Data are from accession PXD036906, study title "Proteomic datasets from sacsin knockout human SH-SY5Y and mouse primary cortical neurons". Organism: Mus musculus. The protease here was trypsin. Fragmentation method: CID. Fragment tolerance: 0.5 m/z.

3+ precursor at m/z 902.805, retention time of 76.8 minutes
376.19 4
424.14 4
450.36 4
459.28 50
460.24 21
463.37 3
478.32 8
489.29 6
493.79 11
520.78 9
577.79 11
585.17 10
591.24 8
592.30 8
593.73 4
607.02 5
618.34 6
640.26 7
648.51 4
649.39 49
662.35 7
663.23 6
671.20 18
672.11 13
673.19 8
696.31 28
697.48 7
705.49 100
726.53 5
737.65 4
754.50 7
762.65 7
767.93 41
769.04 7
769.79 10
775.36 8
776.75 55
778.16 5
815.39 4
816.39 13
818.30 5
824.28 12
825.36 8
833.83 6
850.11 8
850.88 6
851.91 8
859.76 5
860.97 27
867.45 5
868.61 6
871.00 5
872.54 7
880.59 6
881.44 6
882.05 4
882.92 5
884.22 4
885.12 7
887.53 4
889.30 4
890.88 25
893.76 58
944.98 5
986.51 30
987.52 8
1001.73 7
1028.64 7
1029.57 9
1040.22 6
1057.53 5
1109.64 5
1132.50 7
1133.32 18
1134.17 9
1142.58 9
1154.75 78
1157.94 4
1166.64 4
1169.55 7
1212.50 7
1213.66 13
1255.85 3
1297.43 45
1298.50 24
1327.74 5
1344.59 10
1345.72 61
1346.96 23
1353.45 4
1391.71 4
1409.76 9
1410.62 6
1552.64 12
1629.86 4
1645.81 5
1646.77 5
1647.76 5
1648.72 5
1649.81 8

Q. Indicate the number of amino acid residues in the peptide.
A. 22 residues.

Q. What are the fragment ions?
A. 376.19 = y1 +K[+229.1629], 489.29 = y2 +L, 618.34 = y3 +E, 986.51 = y7, 493.79 = y7(2+), 1057.53 = y8 +A, 1154.75 = y9 +P, 577.79 = y9(2+), 1255.85 = y10 +T, 1409.76 = y12 +PG, 769.79 = y13(2+) +Q, 1142.58 = y20(2+), 424.14 = b2 +[+229.1629]-GH, 640.26 = b4 +SE, 520.78 = b8(2+), 1169.55 = b9 +E, 585.17 = b9(2+), 1297.43 = b10 +Q, 649.39 = b10(2+), 1552.64 = b13 +PGT, 776.75 = b13(2+), 860.97 = b15(2+) +PA, 944.98 = b17(2+) +PA, 1109.64 = b20(2+) +LSE, 696.31 = y12-18(2+), 767.93 = b13-18(2+), 816.39 = b14-18(2+), 705.49 = y4 or y12(2+), 987.52 = y7+i, 1298.50 = b10+i, 1410.62 = y12+i

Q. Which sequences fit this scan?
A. {"[+229.1629]-GHSEEGVDEQPGTPAPALSELK[+229.1629]": "99%"}

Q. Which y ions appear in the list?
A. y1, y2, y3, y7, y8, y9, y10, y12, y13 and y20.